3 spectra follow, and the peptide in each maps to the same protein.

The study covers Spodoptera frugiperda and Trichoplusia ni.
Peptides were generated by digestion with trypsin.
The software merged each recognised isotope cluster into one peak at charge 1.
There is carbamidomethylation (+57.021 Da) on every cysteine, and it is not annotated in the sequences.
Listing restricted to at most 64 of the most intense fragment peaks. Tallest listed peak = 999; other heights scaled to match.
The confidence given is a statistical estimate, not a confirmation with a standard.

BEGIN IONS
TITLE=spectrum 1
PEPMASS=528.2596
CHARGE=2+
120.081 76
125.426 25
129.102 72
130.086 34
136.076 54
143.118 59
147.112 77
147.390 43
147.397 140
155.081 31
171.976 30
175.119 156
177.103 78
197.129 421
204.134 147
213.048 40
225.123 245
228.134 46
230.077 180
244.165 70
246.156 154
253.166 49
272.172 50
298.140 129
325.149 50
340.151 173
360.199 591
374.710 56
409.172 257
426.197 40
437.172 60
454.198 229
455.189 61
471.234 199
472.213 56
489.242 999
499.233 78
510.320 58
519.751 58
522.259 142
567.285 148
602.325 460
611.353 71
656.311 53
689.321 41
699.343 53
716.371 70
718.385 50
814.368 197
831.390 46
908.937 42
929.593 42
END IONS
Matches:
- [Gln->pyro-Glu]-QLDNLENAR (confidence 99%)
Peak labels: 175.119 y1; 197.129 a2; 225.123 b2; 228.134 internal NL; 230.077 internal DN; 246.156 y2; 340.151 b3; 360.199 y3; 426.197 a4; 437.172 b4-NH3; 454.198 b4; 471.234 y4-H2O; 472.213 y4-NH3; 489.242 y4; 519.751 precursor-NH3²⁺; 602.325 y5; 699.343 y6-NH3; 716.371 y6; 814.368 y7-NH3; 831.390 y7

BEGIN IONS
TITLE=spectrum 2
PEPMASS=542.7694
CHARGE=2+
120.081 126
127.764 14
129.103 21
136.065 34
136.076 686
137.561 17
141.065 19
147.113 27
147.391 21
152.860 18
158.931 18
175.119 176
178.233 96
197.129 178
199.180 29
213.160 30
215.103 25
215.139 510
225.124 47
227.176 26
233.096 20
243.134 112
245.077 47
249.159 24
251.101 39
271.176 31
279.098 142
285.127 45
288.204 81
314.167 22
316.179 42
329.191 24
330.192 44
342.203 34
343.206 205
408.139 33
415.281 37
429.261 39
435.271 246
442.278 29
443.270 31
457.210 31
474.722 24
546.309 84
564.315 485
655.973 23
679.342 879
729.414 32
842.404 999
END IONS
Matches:
- ELYDEFIR (confidence 99%)
Peak labels: 120.081 Imm-F; 136.076 Imm-Y; 175.119 y1; 215.139 a2; 225.124 b2-H2O; 243.134 b2; 245.077 internal DE; 251.101 internal YD-CO; 271.176 y2-NH3; 279.098 internal YD; 288.204 y2; 408.139 internal YDE; 435.271 y3; 546.309 y4-H2O; 564.315 y4; 679.342 y5; 842.404 y6

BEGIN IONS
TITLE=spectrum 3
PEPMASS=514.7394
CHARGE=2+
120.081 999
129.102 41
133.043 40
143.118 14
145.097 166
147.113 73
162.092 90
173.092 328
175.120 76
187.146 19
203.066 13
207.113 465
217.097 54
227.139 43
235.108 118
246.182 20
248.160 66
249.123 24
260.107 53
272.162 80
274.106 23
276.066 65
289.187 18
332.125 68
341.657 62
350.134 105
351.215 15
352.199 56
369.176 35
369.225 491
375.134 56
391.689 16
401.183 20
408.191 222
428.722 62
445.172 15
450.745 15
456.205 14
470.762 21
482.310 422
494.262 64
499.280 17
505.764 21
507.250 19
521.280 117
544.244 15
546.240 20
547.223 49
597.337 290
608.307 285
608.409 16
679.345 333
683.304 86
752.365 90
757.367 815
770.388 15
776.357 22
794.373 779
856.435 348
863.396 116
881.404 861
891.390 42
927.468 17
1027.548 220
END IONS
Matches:
- FSDASLCTK (confidence 99%)
Peak labels: 120.081 Imm-F; 129.102 y1-H2O; 133.043 Imm-C(cam); 147.113 y1; 203.066 internal SD; 207.113 a2; 217.097 b2-H2O; 235.108 b2; 248.160 y2; 272.162 internal ASL; 274.106 internal SDA; 332.125 b3-H2O; 350.134 b3; 408.191 y3; 521.280 y4; 608.307 y5; 679.345 y6; 776.357 y7-H2O; 794.373 y7; 863.396 y8-H2O; 881.404 y8

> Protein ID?
U3 small nucleolar RNA-associated protein 6 homolog (LOC113497239, A0A7E5VWM0, Trichoplusia ni).

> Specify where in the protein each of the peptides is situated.
QLDNLENAR (154-162), FSDASLCTK (302-310), ELYDEFIR (470-477).

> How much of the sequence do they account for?
Covered: 26 of 566 residues = 5%.